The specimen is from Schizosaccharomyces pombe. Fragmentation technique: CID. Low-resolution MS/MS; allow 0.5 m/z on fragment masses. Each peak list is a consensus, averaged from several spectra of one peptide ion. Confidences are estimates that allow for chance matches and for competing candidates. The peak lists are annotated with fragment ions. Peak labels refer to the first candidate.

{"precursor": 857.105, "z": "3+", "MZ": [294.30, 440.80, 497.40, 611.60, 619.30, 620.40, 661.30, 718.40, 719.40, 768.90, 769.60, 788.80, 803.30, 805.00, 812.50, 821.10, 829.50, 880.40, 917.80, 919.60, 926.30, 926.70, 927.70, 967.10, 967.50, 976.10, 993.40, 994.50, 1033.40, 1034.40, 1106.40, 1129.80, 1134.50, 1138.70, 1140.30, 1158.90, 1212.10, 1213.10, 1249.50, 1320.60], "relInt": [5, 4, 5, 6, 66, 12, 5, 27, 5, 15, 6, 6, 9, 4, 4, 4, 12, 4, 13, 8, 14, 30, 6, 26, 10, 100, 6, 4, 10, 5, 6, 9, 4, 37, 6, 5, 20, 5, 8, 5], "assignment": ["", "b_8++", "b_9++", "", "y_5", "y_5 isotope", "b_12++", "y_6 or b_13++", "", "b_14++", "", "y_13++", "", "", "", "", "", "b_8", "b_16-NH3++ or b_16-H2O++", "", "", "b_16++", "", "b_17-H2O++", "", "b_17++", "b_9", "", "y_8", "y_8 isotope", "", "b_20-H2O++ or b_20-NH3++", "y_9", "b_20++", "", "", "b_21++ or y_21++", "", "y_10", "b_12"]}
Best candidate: M(ox)LPSHLNAIIDVDTWEVPEVFK [secure]
Elemental formula: C118H181N27O35S; Intensity explained: 78%; Backbone bonds with an ion: 8 of 21; Organism: Schizosaccharomyces pombe